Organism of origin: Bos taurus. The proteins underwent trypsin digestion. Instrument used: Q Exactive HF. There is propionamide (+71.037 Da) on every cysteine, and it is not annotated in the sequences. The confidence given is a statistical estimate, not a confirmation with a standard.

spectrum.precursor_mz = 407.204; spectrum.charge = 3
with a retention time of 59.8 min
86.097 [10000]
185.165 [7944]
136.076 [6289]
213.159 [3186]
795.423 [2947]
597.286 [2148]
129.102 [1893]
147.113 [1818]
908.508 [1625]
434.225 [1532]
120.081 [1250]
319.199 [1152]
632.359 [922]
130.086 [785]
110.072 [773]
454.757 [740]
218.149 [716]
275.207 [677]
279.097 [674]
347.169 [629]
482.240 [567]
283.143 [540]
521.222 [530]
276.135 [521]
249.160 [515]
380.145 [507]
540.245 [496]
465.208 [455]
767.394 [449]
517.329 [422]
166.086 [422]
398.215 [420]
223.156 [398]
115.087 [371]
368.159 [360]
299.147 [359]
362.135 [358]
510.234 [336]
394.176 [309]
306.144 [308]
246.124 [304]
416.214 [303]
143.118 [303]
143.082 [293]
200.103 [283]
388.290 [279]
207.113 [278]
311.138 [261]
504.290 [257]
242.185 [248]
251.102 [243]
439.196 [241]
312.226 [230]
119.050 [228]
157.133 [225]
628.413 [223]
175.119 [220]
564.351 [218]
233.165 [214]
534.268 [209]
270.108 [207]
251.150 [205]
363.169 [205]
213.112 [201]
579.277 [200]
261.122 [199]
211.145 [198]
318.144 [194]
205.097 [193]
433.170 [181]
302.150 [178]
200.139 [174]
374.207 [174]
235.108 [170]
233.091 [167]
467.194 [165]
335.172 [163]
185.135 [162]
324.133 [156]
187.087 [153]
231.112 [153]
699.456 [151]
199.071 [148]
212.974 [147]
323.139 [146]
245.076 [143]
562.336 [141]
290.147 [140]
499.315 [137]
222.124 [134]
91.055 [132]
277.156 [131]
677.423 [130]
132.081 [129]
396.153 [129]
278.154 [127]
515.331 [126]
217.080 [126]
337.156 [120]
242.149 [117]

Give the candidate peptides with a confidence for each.
AAYFGIYDTAK
Match confidence: 99%

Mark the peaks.
86.10 -> immonium L/I; 115.09 -> a2; 120.08 -> immonium F; 129.10 -> y1-H2O; 130.09 -> y1-NH3; 136.08 -> immonium Y; 143.08 -> b2; 147.11 -> y1; 199.07 -> internal-DT-H2O; 200.14 -> y2-H2O; 205.10 -> internal-FG; 207.11 -> internal-AY-CO; 217.08 -> internal-DT; 218.15 -> y2; 235.11 -> internal-AY; 249.16 -> internal-IY-CO; 251.10 -> internal-YD-CO; 277.16 -> internal-IY; 279.10 -> internal-YD; 283.14 -> internal-YF-CO; 299.15 -> y5(2+); 306.14 -> b3; 311.14 -> internal-YF; 319.20 -> y3; 362.14 -> internal-YDT-H2O; 368.16 -> internal-YFG; 380.15 -> internal-YDT; 416.21 -> y4-H2O; 434.23 -> y4; 439.20 -> internal-AYFG; 482.24 -> a5; 510.23 -> b5; 579.28 -> y5-H2O; 597.29 -> y5; 767.39 -> y7

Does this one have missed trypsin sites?
No, none.